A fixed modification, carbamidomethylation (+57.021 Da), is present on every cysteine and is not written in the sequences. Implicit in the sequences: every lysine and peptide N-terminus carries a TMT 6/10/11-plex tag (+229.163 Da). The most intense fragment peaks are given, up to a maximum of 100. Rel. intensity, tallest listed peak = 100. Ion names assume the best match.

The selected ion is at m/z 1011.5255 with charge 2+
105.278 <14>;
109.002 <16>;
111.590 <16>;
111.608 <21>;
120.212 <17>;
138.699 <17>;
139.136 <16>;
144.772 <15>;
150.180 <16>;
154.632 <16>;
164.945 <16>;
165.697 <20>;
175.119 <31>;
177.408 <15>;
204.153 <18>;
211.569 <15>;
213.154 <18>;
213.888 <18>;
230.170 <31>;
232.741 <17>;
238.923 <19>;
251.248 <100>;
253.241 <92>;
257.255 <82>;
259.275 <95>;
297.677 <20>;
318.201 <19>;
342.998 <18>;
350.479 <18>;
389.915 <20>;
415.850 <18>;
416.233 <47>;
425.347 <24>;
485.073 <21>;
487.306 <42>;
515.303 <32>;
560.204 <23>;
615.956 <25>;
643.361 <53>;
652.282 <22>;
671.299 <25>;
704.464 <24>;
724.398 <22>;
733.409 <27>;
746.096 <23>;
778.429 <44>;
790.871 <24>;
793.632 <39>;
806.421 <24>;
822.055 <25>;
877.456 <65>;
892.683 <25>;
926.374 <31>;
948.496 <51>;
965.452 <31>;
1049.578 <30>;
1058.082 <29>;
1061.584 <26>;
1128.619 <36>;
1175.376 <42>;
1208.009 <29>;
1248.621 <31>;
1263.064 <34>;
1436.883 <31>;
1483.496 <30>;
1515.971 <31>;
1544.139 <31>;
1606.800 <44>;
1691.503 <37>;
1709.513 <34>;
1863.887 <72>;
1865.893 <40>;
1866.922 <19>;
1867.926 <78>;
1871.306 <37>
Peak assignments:
ion	m/z
b6	877.456
b4	643.361
b7	948.496
b2	416.233
a5	778.429
y13	1606.800
a3	487.306
b3	515.303
intact tag	230.170
y1	175.119
b8	1061.584
b5	806.421
Call: GEVQYAALINQMNWR
Reliability: 0.99
Molecular formula: C87[13C]4H141N24[15N]O25S | Theoretical neutral mass: 2021.0356 Da | Precursor error: +0.4 ppm | Share of listed intensity explained: 21% | Cleavages seen: 8 of 14 | Observed mass: 2021.036 Da

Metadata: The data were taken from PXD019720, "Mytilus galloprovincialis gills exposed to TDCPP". The sample derives from Mytilus galloprovincialis. Recorded for this sample: run type: fraction series; material: gills; mixed conditions: control, solvent control (acetone) and TDCPP 10 µg/L at 7 and 28 days; extract: high pH reversed-phase peptide fraction; fraction: fraction 6. Cleavage enzyme: trypsin. Mass spectrometer used: LTQ Orbitrap Elite.